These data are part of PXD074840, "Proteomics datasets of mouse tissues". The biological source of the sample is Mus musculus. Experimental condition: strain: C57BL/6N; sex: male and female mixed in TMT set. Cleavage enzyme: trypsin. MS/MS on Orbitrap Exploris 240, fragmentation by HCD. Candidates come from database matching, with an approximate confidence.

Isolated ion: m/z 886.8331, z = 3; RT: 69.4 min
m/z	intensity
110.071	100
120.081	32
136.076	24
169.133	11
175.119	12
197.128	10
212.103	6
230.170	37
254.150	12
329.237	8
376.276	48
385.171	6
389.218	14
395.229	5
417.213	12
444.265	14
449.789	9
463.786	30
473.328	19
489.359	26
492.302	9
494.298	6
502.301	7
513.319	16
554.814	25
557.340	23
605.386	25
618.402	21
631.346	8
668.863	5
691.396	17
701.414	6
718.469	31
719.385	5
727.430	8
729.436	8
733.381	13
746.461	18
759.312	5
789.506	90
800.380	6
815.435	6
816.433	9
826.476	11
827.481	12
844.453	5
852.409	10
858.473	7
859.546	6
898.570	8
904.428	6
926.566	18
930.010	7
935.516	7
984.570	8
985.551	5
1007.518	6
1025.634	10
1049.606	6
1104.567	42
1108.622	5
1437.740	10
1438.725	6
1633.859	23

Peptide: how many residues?
Length: 22 residues.

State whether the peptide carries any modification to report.
Yes. On the peptide: a TMT 6/10/11-plex tag on the N-terminus.

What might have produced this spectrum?
(tmt)-VYIIAHVPVGYLPYATDTPAIR (high)

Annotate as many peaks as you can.
110.071: Imm-H
136.076: Imm-Y
169.133: internal VP-CO
175.119: y1
197.128: internal VP
230.170: whole tag
254.150: internal PVG
329.237: b1
385.171: internal DTPA
417.213: internal PVGY
463.786: b6 2+
492.302: b2
513.319: b7 2+
557.340: y5
605.386: b3
718.469: b4
789.506: b5
844.453: y8
898.570: a6
926.566: b6
1007.518: y9
1025.634: b7
1104.567: y10
1437.740: y13
1633.859: y15

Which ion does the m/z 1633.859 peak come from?
m/z 1633.859: y15, the last 15 residues (PVGYLPYATDTPAIR), charge 1+.